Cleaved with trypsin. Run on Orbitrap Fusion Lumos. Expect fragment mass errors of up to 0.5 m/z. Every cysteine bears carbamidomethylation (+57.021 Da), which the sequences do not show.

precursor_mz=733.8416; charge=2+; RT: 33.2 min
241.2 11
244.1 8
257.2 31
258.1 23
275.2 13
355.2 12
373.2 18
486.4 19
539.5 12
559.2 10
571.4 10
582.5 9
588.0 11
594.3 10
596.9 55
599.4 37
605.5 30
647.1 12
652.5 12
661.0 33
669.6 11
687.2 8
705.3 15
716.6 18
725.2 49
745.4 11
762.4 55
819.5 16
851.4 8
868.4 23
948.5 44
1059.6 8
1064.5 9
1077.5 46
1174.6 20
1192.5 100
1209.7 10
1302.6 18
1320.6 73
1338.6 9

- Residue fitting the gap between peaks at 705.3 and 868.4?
  The spacing of 163.1 matches tyrosine (Y), whose residue mass is 163.1.

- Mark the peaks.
  275.2  y2 +QQ
705.3  y6
868.4  y7 +Y
1338.6  y11
486.4  b4
599.4  b5 +I
762.4  b6 +Y
819.5  b7 +G
948.5  b8 +E
1077.5  b9 +E
539.5  b9++
1192.5  b10 +D
596.9  b10++
1320.6  b11 +Q
373.2  y3-NH3
687.2  y6-H2O
851.4  y7-NH3
582.5  b5-NH3
745.4  b6-NH3
1059.6  b9-H2O
1174.6  b10-H2O
1302.6  b11-H2O
571.4  a5
257.2  b2 or y2-H2O
661.0  b11++ or y11-H2O++
725.2  p-H2O++

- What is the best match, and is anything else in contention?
  1. KKNDIYGEEDQQ, 99%

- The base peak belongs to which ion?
  m/z 1192.5 represents b10, namely the first 10 residues (KKNDIYGEED), charge 1+.

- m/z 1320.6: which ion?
  The peak at m/z 1320.6 belongs to b11, i.e. the first 11 residues (KKNDIYGEEDQ), charge 1+.

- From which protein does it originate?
  Rab GDP dissociation inhibitor (GDI2, A0ABM5GLL2), residues 553 to 564.